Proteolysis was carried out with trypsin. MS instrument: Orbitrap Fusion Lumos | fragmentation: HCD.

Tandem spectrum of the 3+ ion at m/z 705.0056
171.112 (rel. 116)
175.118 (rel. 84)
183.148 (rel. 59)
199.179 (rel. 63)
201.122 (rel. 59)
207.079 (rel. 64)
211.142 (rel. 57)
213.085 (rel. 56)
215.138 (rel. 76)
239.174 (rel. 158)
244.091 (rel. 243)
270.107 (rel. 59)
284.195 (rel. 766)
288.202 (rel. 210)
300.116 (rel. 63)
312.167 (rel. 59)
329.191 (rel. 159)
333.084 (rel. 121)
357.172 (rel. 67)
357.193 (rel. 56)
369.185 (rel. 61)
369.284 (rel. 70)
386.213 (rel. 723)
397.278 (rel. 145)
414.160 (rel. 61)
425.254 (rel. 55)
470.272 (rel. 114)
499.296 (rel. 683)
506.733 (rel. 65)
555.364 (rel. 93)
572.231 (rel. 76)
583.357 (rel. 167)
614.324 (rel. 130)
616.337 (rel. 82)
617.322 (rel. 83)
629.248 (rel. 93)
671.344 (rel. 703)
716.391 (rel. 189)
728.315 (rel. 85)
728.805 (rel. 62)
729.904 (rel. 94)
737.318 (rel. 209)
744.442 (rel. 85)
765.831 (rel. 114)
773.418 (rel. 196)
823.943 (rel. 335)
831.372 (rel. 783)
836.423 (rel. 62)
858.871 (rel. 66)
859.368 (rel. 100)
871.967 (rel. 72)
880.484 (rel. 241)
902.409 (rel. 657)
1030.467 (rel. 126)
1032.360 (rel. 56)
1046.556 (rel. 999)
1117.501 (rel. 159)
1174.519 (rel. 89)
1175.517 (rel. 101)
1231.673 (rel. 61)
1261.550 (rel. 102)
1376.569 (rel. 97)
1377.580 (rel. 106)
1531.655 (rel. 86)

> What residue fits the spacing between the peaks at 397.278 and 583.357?
Subtraction gives 186.079, which matches the residue mass of tryptophan (W) (186.079).

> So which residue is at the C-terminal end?
Arginine, written R.

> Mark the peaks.
171.112 b2, 175.118 y1, 213.085 int(PD), 270.107 int(GPD), 284.195 b3, 300.116 int(PDS), 312.167 y3-17, 329.191 y3, 333.084 int(C[Carbamidomethyl]GD), 357.193 int(IWG), 369.185 y4-17, 369.284 a4, 386.213 y4, 397.278 b4, 470.272 int(LIWG), 499.296 y5, 506.733 y10-18^2+, 555.364 a5, 572.231 int(PDSGSQ), 583.357 b5, 614.324 y6, 671.344 y7, 728.315 y15-18^2+, 728.805 y15-17^2+, 737.318 y15^2+, 765.831 y16^2+, 831.372 y8, 858.871 y17^2+, 859.368 y17^2+ 13C, 902.409 y9, 1030.467 y10, 1117.501 y11, 1174.519 y12, 1175.517 y12 13C, 1261.550 y13, 1376.569 y14, 1377.580 y14 13C

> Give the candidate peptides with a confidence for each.
GLLIWGPDSGSQAC[Carbamidomethyl]GDIGPGR
Match confidence: 0.99

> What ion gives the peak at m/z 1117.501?
Peak at m/z 1117.501, assigned y11: the last 11 residues (SQACGDIGPGR), charge 1+.

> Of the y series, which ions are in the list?
y1, y3, y4, y5, y6, y7, y8, y9, y10, y11, y12, y13, y14, y15, y16 and y17.

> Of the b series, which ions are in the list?
b2, b3, b4 and b5.